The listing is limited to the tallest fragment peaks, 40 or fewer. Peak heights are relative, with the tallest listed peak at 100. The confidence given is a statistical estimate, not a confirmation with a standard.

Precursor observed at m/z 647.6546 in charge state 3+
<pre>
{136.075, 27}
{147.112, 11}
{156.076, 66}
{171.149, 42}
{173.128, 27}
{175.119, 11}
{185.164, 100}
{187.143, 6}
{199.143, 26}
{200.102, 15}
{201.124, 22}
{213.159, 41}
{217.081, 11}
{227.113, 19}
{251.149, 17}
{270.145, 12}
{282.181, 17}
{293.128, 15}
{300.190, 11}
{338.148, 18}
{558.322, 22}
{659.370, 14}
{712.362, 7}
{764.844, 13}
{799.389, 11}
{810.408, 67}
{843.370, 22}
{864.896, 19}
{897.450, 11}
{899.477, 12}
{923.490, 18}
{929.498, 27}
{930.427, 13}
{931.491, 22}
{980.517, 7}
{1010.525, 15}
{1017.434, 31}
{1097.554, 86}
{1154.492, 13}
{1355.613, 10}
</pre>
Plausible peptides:
1) VLSLSSSLHSSPNNSGFAH (99%)
Modified residues: none; Theoretical neutral mass: 1939.9388 Da; Precursor mass error: +1.6 ppm; Share of listed intensity explained: 38%; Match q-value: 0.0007; Protein: Arrestin-related trafficking adapter 3 (ALY2, P47029); Location: 801-819; Protein's organism: Saccharomyces cerevisiae; Neutral mass: 1939.942 Da; Stretches of unproven order: V1-L2, S5-L8, P12-N14, S15-F17
Fragment matches:
<pre>
{136.075, 27} ?
{147.112, 11} ?
{156.076, 66} y1
{171.149, 42} ?
{173.128, 27} ?
{175.119, 11} ?
{185.164, 100} a2
{187.143, 6} ?
{199.143, 26} ?
{200.102, 15} ?
{201.124, 22} ?
{213.159, 41} b2
{217.081, 11} ?
{227.113, 19} y2
{251.149, 17} ?
{270.145, 12} ?
{282.181, 17} b3-H2O
{293.128, 15} ?
{300.190, 11} b3
{338.148, 18} ?
{558.322, 22} ?
{659.370, 14} ?
{712.362, 7} b14++
{764.844, 13} y15++
{799.389, 11} ?
{810.408, 67} ?
{843.370, 22} y8
{864.896, 19} y17++
{897.450, 11} ?
{899.477, 12} ?
{923.490, 18} ?
{929.498, 27} ?
{930.427, 13} ?
{931.491, 22} ?
{980.517, 7} ?
{1010.525, 15} ?
{1017.434, 31} y10
{1097.554, 86} ?
{1154.492, 13} y11
{1355.613, 10} ?
</pre>

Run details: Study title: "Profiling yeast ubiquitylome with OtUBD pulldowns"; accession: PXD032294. The sample material stems from Saccharomyces cerevisiae. Recorded for this sample: material: whole cell lysate, affinity pulldown eluate; medium: YPD; time: mid-exponential phase. Proteolytic enzyme: trypsin. Analysis was carried out on Q Exactive.